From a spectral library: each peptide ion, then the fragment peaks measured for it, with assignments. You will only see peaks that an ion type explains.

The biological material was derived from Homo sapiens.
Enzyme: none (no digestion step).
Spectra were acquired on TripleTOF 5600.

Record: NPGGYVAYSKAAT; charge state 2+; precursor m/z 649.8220
136.08,"55" immonium Y
195.08,"40" b2-NH3
212.10,"100" b2
252.09,"31" b3-NH3
309.12,"37" b4-NH3
375.17,"51" int PGGY
472.19,"30" b5-NH3
477.27,"61" y5
489.22,"32" b5
571.25,"44" b6-NH3
590.30,"38" b12^2
592.80,"62" y12^2
711.36,"30" y7
810.43,"30" y8
822.37,"29" b8
Assignment confidence: near certain